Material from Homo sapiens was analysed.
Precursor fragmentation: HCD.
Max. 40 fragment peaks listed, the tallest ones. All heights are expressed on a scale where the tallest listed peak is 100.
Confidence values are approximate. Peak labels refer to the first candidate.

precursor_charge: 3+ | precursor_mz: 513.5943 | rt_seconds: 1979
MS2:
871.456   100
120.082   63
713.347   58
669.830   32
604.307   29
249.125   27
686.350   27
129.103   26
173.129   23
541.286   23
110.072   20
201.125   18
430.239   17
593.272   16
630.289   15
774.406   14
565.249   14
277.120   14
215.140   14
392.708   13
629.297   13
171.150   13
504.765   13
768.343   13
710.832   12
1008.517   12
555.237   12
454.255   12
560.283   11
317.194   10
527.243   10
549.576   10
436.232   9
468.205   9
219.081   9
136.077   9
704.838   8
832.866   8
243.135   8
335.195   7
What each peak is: 774.406 y8, 871.456 y9 +P, 436.232 y9²⁺, 1008.517 y10 +H, 504.765 y10²⁺, 604.307 y12²⁺ +AQ, 669.830 y13²⁺ +M, 713.347 y14²⁺ +S, 201.125 b2 +LS, 129.103 y1-H2O, 560.283 y11-NH3²⁺, 704.838 y14-NH3²⁺, 173.129 a2, 219.081 int. SM, 468.205 int. MAQH, 110.072 imm(H)
Best candidate: LSMAQHPGLSSGPEK
P(correct): 0.90
Elemental formula: C65H107N19O22S; Theoretical neutral mass: 1537.7559 Da; Precursor error: +3.4 ppm; Explained intensity: 51%; Measured neutral mass: 1537.761 Da; Residues whose order the peaks leave open: A4-Q5, G8-K15